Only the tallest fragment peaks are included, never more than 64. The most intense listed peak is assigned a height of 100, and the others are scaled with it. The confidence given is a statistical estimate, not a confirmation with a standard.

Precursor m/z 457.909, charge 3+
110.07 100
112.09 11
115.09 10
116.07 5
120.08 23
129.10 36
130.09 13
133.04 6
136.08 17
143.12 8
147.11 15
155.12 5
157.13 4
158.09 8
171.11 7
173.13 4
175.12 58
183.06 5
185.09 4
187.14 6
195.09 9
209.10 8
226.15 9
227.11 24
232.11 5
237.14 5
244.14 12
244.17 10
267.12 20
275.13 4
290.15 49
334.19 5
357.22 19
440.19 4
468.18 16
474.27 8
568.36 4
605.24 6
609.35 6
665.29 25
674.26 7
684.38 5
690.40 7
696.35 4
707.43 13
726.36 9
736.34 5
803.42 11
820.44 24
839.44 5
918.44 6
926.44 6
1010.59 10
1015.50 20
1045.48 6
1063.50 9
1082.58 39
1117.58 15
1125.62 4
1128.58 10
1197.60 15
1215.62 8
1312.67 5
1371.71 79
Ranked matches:
- SRLPPRPYDDR [0.99]
Modified residues: none
Calculated monoisotopic mass: 1370.7055 Da
Share of listed intensity explained: 46%
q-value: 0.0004
Taxon: Spodoptera frugiperda
Measured neutral mass: 1370.705 Da
Peak annotations: 112.09 Imm-R-NH3, 136.08 Imm-Y, 158.09 y1-NH3, 175.12 y1, 227.11 b2-NH3, 244.14 b2, 290.15 y2, 357.22 b3, 665.29 y5, 690.40 b6-NH3, 707.43 b6, 726.36 int. PPRPYD, 918.44 y7, 1015.50 y8, 1082.58 b9, 1128.58 y9, 1197.60 b10, 1371.71 prec

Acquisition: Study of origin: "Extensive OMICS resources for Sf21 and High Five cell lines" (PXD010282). The study covers Spodoptera frugiperda and Trichoplusia ni. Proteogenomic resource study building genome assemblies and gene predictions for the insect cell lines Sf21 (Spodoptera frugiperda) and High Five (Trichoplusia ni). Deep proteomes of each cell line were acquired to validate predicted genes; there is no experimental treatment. Sample details: strain: Sf21; material: cells; extract: tryptic peptides, high pH reversed-phase prefractionated; method: MaxQuant Andromeda peak list, HCD FTMS. The enzyme used for digestion was trypsin. Peaks come from MaxQuant's processed lists, in which most multiply charged fragments are given as 1+.